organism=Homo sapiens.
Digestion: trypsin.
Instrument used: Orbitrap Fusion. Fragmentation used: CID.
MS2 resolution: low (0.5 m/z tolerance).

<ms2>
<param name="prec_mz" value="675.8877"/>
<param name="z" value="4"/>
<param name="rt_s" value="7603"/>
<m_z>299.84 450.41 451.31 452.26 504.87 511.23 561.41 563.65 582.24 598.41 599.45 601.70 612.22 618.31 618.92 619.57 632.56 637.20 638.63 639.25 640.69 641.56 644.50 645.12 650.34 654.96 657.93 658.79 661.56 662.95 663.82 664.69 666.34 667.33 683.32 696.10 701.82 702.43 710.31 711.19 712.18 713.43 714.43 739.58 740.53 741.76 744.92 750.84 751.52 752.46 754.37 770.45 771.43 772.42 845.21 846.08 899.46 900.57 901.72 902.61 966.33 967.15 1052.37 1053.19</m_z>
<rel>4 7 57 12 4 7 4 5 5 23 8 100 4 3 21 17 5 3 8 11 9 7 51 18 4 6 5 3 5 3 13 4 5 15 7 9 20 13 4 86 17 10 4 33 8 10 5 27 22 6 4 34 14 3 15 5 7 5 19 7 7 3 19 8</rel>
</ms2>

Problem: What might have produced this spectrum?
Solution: (+304.21)-VK(+304.21)GDLDIAGPNLEGDFK(+304.21) - confident, 99%

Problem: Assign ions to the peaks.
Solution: y1 (451.31) | y1 iso1 (452.26) | b4²⁺ (504.87) | b5²⁺ (561.41) | y2 (598.41) | y2 iso1 (599.45) | b6²⁺ (618.92) | y9²⁺ (640.69) | b8²⁺ (711.19) | y3 (713.43) | y3 iso1 (714.43) | b9²⁺ (739.58) | y4 (770.45) | y4 iso1 (771.43) | b11²⁺ (845.21) | y5 (899.46) | b12²⁺ (901.72) | b15²⁺ (1052.37)

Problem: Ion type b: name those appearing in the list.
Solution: b4, b5, b6, b8, b9, b11, b12 and b15.

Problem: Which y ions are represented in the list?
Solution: y1, y2, y3, y4, y5 and y9.

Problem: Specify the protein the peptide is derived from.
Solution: Neuroblast differentiation-associated protein AHNAK (AHNAK, Q09666), residues 3429 to 3445.